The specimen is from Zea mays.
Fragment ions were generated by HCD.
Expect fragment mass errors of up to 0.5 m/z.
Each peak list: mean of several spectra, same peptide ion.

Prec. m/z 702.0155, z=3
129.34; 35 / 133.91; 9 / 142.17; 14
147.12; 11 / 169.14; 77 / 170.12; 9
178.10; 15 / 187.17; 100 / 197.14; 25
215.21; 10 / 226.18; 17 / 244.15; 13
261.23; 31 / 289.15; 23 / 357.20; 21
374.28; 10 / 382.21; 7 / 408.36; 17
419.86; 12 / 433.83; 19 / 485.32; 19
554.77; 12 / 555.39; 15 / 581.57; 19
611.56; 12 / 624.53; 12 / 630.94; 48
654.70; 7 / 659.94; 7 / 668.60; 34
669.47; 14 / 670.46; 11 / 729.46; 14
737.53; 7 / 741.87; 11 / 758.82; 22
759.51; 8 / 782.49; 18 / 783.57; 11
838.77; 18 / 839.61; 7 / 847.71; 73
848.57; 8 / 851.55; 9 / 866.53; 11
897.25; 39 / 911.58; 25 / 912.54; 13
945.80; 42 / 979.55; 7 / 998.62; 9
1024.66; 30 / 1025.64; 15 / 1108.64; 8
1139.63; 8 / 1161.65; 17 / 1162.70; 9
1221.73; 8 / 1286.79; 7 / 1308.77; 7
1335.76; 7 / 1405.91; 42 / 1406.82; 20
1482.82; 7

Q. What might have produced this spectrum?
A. DVPVC[+57.0215]QPFHLELNFFNK
Match confidence: high, 99%
Other contenders: nothing close

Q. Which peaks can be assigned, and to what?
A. 147.12 is y1; 261.23 is y2; 408.36 is y3; 555.39 is y4; 669.47 is y5; 782.49 is y6; 911.58 is y7; 1024.66 is y8; 1161.65 is y9; 581.57 is y9++; 1308.77 is y10; 1405.91 is y11; 847.71 is y13++; 897.25 is y14++; 945.80 is y15++; 630.94 is y15+++; 215.21 is b2; 979.55 is b16++; 129.34 is y1-H2O; 244.15 is y2-NH3; 197.14 is b2-H2O; 187.17 is a2; 783.57 is y6 isotope; 912.54 is y7 isotope; 1025.64 is y8 isotope; 1162.70 is y9 isotope; 1406.82 is y11 isotope